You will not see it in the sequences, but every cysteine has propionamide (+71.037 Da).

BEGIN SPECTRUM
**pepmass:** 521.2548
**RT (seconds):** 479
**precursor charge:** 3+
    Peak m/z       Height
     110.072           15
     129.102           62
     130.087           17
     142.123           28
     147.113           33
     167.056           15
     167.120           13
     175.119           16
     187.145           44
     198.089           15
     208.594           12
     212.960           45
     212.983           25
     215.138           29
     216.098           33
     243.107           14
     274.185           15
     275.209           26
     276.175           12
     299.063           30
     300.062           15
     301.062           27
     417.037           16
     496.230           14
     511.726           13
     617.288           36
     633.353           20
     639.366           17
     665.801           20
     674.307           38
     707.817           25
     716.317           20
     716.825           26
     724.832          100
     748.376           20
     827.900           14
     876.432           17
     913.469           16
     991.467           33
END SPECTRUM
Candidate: ITNNQDQDTQEKK
Probability correct: 0.99
Modifications: none
Formula: C62H104N20O27
Monoisotopic mass: 1560.7380 Da
Error: +2.9 ppm
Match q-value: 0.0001
Measured neutral mass: 1560.743 Da
Fragment assignments:
129.10 → y1-H2O
130.09 → y1-NH3
147.11 → y1
187.15 → a2
215.14 → b2
216.10 → internal TN
243.11 → internal NQ
275.21 → y2
496.23 → y8++
617.29 → y10++
633.35 → y5
665.80 → y11-NH3++
674.31 → y11++
716.32 → y12-NH3++
716.83 → y12-NH3++ isotope
724.83 → y12++
748.38 → y6
876.43 → y7
991.47 → y8

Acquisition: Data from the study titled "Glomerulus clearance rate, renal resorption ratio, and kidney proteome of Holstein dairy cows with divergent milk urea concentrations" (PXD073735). The sample under study is from Bos taurus. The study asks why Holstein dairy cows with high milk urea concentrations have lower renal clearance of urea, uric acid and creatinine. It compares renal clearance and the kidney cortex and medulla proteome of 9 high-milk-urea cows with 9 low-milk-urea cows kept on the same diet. Experimental condition: strain: German Holstein; material: kidney cortex and medulla; medium: total mixed ration, 15% crude protein. The enzyme used for digestion was trypsin. Measured on Q Exactive HF.